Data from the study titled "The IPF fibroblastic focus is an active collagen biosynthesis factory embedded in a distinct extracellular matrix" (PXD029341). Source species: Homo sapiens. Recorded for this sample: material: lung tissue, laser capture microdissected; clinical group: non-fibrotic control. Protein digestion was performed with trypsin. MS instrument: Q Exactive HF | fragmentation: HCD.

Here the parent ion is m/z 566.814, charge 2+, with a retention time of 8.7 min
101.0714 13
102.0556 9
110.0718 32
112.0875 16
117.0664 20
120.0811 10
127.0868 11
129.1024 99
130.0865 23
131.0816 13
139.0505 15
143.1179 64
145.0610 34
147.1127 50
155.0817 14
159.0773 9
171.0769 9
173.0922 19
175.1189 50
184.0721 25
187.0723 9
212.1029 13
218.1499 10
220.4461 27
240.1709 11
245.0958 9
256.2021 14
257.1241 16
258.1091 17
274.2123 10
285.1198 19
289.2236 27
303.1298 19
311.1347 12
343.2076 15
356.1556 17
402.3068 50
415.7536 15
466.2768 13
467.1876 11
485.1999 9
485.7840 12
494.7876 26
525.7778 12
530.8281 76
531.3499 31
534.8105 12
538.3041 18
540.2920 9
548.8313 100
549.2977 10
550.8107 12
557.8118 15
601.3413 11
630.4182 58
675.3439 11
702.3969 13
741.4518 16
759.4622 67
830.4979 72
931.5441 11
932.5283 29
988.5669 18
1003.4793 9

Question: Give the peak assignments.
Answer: y1-H2O 129.1024, y7 830.4979, y6 759.4622, y5 630.4182, y1 147.1127, y3 402.3068, b2 145.0610, y4 531.3499, y2 289.2236, y9++ 494.7876, b3-H2O 184.0721, y1-NH3 130.0865, a2 117.0664, int. TA 173.0922, b4-H2O 285.1198, b4 303.1298, y9 988.5669, y10++ 538.3041, b5-H2O 356.1556, y6-H2O 741.4518, parent-H2O++ 557.8118, y7++ 415.7536, int. TA-H2O 155.0817, int. LK[Methyl] 256.2021, int. GT-CO 131.0816, y8++ 466.2768, y9-H2O++ 485.7840, y8 931.5441, b6-H2O 485.1999, int. GT 159.0773, Imm-E 102.0556

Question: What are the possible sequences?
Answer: {"GSGTAEVELK[Methyl]K": "very likely, 90%"}